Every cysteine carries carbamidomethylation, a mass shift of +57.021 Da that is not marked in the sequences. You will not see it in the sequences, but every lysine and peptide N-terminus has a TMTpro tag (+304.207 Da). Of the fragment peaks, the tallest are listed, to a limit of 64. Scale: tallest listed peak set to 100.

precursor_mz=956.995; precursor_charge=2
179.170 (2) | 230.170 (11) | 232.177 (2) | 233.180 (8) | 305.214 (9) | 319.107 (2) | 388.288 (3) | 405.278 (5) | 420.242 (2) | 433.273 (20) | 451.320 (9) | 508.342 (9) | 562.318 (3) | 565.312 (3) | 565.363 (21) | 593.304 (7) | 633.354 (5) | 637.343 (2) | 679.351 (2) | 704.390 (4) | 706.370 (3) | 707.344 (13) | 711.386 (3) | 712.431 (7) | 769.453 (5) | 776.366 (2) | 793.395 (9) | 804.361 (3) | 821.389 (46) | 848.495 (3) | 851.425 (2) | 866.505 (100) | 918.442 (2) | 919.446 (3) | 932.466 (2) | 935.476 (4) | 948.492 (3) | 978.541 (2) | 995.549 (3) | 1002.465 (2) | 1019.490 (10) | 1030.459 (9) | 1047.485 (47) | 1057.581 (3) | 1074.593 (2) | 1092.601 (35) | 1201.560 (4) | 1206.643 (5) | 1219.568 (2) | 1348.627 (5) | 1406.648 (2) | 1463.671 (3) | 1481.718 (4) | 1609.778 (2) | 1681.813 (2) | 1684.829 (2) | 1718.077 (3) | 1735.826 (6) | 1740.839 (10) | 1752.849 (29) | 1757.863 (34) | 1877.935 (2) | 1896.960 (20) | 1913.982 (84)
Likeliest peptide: QCNNPEPGFGGK [99%]
Elemental formula: C70[13C]14H131N19[15N]4O25S; Theoretical neutral mass: 1911.9758 Da; Share of listed intensity explained: 58%; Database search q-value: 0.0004; Source protein: Complement component C9 (C9, A0A9F2R919); Location: 538-549; Observed mass: 1911.975 Da; Order not fixed by the main ion series: none
Annotation: 305.214: tag ion, 405.278: a1, 433.273: b1, 451.320: y1, 508.342: y2, 565.312: a2, 565.363: y3, 593.304: b2, 679.351: a3, 707.344: b3, 712.431: y4, 769.453: y5, 793.395: a4, 804.361: b4-NH3, 821.389: b4, 866.505: y6, 918.442: b5, 995.549: y7, 1019.490: a6, 1030.459: b6-NH3, 1047.485: b6, 1074.593: y8-H2O, 1092.601: y8, 1201.560: b8, 1206.643: y9, 1348.627: b9

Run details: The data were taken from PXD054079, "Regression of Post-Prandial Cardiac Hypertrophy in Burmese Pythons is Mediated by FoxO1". Taxon: Python bivittatus. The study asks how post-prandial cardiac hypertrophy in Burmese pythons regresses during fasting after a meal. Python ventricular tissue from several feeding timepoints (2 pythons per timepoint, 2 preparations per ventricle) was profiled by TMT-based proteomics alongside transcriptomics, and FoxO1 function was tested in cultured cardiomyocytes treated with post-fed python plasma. Conditions of this sample: material: heart ventricle tissue; mixed: pooled feeding timepoints (TMT multiplex). The proteins had been digested by trypsin. Instrument of acquisition: Q Exactive HF-X. Where isotope peaks gave a fragment's charge, it was converted to its singly charged m/z.